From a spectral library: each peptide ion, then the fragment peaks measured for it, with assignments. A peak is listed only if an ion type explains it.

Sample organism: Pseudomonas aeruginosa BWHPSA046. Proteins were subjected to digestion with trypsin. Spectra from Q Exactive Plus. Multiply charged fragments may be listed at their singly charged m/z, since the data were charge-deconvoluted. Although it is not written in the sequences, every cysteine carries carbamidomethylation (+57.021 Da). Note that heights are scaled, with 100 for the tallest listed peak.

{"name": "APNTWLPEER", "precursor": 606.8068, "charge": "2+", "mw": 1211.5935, "mz": [84.045, 86.097, 87.056, 141.102, 159.091, 169.097, 175.119, 212.103, 283.141, 295.141, 304.163, 313.150, 366.177, 384.187, 499.229, 513.757, 530.256, 571.284, 597.795, 598.286, 643.339, 829.418, 930.473, 1027.484, 1044.507, 1123.543, 1141.553], "intensity": [10, 43, 16, 26, 12, 16, 33, 21, 7, 6, 17, 8, 10, 8, 4, 5, 100, 19, 6, 7, 63, 76, 37, 7, 54, 19, 5], "ion": ["immonium E-18", "immonium L/I", "immonium N", "a2", "immonium W", "b2", "y1", "internal PN", "b3", "internal PNT-18", "y2", "internal PNT", "b4-18", "b4", "internal PNTW", "y8-18(2+)", "y4", "y9(2+)", "prec-18(2+)", "prec-17(2+)", "y5", "y6", "y7", "y8-17", "y8", "y9-18", "y9"]}
Assignment confidence: confident

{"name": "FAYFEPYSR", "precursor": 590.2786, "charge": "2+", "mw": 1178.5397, "mz": [84.045, 102.056, 120.081, 136.076, 175.119, 191.118, 219.113, 382.178, 505.236, 522.266, 633.305, 651.310, 961.442, 1032.470], "intensity": [18, 9, 100, 78, 23, 25, 24, 10, 5, 64, 4, 14, 45, 15], "ion": ["immonium E-18", "immonium E", "immonium F", "immonium Y", "y1", "a2", "b2", "b3", "y4-17", "y4", "y5-18", "y5", "y7", "y8"]}
Assignment confidence: confident

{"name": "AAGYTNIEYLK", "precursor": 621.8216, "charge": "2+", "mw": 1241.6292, "mz": [86.097, 102.055, 115.087, 129.102, 136.075, 143.081, 147.113, 200.102, 216.098, 260.196, 665.383, 779.423, 880.474, 1100.554], "intensity": [50, 6, 36, 16, 100, 30, 18, 11, 6, 6, 12, 12, 52, 37], "ion": ["immonium L/I", "immonium E", "a2", "y1-18", "immonium Y", "b2", "y1", "b3", "internal TN", "y2", "y5", "y6", "y7", "y9"]}
Assignment confidence: confident

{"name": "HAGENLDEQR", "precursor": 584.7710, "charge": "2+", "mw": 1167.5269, "mz": [110.072, 175.119, 181.109, 209.103, 303.177, 432.219, 575.759, 960.434, 1031.465, 1168.532], "intensity": [63, 4, 17, 43, 13, 10, 6, 59, 30, 100], "ion": ["immonium H", "y1", "a2", "b2", "y2", "y3", "prec-18(2+)", "y8", "y9", "prec"]}
Assignment confidence: confident

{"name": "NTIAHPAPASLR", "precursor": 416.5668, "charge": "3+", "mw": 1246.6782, "mz": [87.056, 110.072, 112.087, 158.092, 175.119, 188.103, 301.187, 322.188, 375.235, 424.739, 446.271, 543.324, 688.337, 711.412], "intensity": [16, 55, 10, 12, 67, 16, 13, 12, 11, 10, 20, 100, 47, 99], "ion": ["a1", "immonium H", "immonium R-17", "y1-17", "y1", "a2", "a3", "internal IAH", "y3", "y8(2+)", "y4", "y5", "b7-17", "y7"]}
Assignment confidence: confident